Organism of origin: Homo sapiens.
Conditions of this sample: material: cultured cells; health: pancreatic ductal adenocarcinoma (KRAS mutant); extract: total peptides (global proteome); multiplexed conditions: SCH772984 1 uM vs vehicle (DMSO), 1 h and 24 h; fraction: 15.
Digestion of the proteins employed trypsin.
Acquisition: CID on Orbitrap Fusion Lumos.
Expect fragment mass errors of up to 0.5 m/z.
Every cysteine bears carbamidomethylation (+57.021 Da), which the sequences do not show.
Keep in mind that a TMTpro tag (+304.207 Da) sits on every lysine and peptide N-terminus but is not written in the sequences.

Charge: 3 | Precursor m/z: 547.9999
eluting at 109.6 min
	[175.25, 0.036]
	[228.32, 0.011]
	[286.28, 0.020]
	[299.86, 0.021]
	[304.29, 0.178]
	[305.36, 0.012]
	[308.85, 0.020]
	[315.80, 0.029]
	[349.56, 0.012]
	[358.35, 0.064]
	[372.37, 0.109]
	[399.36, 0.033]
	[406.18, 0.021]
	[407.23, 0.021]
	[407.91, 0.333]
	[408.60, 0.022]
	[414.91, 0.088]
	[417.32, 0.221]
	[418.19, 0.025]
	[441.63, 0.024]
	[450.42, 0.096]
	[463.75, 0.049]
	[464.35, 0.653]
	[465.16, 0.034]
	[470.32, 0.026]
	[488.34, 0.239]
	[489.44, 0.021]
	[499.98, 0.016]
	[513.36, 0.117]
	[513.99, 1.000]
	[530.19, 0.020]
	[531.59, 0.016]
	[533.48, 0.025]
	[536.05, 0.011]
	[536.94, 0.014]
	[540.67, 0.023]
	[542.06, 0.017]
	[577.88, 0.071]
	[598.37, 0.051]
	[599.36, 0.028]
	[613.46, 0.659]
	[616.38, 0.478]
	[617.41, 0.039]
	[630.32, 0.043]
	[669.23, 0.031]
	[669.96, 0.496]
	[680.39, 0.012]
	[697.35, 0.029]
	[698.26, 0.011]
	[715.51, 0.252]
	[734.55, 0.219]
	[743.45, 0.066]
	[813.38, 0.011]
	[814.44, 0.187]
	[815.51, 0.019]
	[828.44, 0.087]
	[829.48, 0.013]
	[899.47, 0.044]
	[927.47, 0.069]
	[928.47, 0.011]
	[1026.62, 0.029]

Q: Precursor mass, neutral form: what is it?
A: The neutral mass is 1640.978 Da, from (m/z − 1.00728) × 3.

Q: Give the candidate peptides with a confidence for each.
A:
  IDPLALVQAIER (near certain)

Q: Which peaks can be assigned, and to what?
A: 175.25 [y1], 304.29 [y2], 417.32 [y3], 488.34 [y4], 616.38 [y5], 715.51 [y6], 358.35 [y6 2+], 828.44 [y7], 414.91 [y7 2+], 899.47 [y8], 450.42 [y8 2+], 533.48 [b2], 630.32 [b3], 743.45 [b4], 372.37 [b4 2+], 814.44 [b5], 407.91 [b5 2+], 927.47 [b6], 464.35 [b6 2+], 1026.62 [b7], 513.99 [b7 2+], 577.88 [b8 2+], 669.96 [b10 2+], 734.55 [b11 2+], 286.28 [y2-H2O], 470.32 [y4-H2O], 598.37 [y5-H2O], 697.35 [y6-H2O], 489.44 [y4 iso1], 617.41 [y5 iso1], 698.26 [y6-H2O iso1], 815.51 [b5 iso1], 829.48 [y7 iso1], 928.47 [b6 iso1]